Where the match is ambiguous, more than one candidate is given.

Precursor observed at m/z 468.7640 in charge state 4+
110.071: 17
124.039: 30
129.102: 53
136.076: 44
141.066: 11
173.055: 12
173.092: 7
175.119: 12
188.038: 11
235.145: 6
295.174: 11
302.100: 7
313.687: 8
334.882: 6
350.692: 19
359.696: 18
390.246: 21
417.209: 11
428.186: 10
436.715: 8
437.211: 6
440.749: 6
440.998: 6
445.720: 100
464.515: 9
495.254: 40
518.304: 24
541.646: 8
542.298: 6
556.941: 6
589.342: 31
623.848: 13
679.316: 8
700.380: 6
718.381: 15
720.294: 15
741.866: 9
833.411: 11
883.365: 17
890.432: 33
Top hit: RVLKEYKDVDKKHVD (confidence 60%); something else (confidence 40%)
Assignments:
imm H: 110.071
imm Y: 136.076
y5++: 313.687
parent-NH3++++: 464.515
y9++: 542.298
b10++: 623.848
Another precursor seems to contribute: GM[Oxidation]GQKDSYVGDEAQSKR [z=4] - y1 175.119, y3 390.246, y4 518.304, y5 589.342, y6 718.381, b7 720.294, y7 833.411, b8 883.365, y8 890.432

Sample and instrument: Species listed for the study: Escherichia coli and Homo sapiens. Experimental condition: strain: A549; material: cells. The analysis was done without digesting the sample with a protease. Acquisition: HCD on Orbitrap Exploris 480.